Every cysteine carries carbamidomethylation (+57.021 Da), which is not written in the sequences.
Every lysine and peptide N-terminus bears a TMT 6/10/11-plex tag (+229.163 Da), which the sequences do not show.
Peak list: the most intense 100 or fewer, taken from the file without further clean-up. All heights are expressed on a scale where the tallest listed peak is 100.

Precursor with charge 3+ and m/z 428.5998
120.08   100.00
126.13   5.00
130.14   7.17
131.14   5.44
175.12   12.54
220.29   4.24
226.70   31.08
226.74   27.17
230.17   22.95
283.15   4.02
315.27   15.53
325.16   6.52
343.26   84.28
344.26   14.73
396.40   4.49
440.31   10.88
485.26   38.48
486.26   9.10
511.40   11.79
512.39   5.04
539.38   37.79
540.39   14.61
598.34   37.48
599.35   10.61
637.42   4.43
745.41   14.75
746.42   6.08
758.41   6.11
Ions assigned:
175.12: y1 +R
485.26: y5
598.34: y6 +L
745.41: y7 +F
343.26: b1 +I
440.31: b2 +P
539.38: b3 +V
315.27: a1
511.40: a3
325.16: internal LD(-18.01)GG
120.08: F immonium
230.17: intact tag
126.13: reporter ion
130.14: reporter ion
131.14: reporter ion
344.26: b1 isotope
486.26: y5 isotope
512.39: a3 isotope
540.39: b3 isotope
599.35: y6 isotope
746.42: y7 isotope
Hits:
  IPVFLD(-18.01)GGVR: high, 85%
Mods: dehydration on D6; Molecular formula: C58[13C]4H99N14[15N]O14; Theoretical neutral mass: 1282.7600 Da; Cleavages seen: 6 of 9; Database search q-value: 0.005; Observed mass: 1282.778 Da

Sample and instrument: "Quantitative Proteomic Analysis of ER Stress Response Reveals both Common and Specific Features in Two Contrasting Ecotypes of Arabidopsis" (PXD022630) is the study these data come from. The sample is from Arabidopsis thaliana. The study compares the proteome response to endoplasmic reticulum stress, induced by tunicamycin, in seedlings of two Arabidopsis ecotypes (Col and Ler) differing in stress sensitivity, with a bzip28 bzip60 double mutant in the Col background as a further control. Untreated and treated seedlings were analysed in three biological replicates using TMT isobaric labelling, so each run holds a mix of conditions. Recorded for this sample: material: whole seedlings. Proteins were digested with trypsin. The measurements used Q Exactive as the mass spectrometer and HCD for fragmentation.